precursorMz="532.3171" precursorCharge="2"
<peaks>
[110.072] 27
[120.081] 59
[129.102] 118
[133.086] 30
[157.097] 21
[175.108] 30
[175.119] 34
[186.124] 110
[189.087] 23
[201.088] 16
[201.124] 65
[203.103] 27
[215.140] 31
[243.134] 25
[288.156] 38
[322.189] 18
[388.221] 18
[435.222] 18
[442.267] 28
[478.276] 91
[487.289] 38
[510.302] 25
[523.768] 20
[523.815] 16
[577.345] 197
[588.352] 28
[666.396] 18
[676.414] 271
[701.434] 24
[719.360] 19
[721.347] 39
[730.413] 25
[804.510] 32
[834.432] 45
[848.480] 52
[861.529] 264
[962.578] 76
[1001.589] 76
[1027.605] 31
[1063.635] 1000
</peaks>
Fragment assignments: {"y1": 175.119, "y2": 322.189, "y4": 478.276, "y5": 577.345, "y6": 676.414, "y7": 804.510, "y8": 861.529, "y9": 962.578, "b2": 203.103, "b4": 388.221, "b5": 487.289, "a2": 175.108, "imm F": 120.081}
Leading candidate: TTGKVVGVFR
Match confidence: secure, 99%
Modified residues: none | Precursor mass error: +1.0 ppm | Matched intensity: 37% | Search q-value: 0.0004 | Protein: Angio-associated migratory cell protein (AAMP, Q13685) | Location: 290-299 | Neutral mass: 1062.620 Da | Order not shown by the fragments: G7-V8

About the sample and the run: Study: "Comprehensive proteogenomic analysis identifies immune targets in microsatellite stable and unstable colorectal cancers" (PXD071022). The sample was obtained from Homo sapiens. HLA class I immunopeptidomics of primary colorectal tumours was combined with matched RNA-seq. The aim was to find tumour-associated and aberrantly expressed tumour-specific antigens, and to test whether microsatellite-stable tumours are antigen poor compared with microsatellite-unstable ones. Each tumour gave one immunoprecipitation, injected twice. Sample details: material: primary tumor tissue (colon); clinical group: colorectal adenocarcinoma; extract: HLA class I peptides (W6/32 immunoprecipitation). The analysis was done without digesting the sample with a protease. Mass spectrometer used: Orbitrap Ascend.